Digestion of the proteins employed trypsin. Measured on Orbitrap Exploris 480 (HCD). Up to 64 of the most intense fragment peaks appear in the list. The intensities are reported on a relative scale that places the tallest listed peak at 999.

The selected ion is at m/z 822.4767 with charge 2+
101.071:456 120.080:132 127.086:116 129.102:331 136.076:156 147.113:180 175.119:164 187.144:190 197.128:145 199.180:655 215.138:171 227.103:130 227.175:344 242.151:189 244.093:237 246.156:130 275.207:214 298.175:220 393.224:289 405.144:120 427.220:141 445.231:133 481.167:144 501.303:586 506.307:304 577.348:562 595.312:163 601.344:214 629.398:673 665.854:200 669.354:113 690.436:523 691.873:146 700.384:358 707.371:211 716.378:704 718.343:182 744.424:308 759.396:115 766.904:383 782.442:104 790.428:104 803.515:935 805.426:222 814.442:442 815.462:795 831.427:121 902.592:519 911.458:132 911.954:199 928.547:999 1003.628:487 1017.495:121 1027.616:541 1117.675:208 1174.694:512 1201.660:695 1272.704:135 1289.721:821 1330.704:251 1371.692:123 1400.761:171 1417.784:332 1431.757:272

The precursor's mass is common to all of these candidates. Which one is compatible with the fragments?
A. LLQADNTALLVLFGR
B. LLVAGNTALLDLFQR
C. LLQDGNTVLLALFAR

LLQDGNTVLLALFAR, candidate C. b and y ions matched to peaks: 4 for A, 3 for B and 14 for C.

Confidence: almost certain
Peak assignments: 175.119 (y(1)), 246.156 (y(2)), 393.224 (y(3)), 506.307 (y(4)), 577.348 (y(5)), 690.436 (y(6)), 803.515 (y(7)), 902.592 (y(8)), 1003.628 (y(9)), 1117.675 (y(10)), 1174.694 (y(11)), 1289.721 (y(12)), 1417.784 (y(13)), 227.175 (b(2)), 1272.704 (y(12)-NH3), 1400.761 (y(13)-NH3), 700.384 (y(13)-H2O++), 199.180 (a(2)), 101.071 (imm Q), 120.080 (imm F)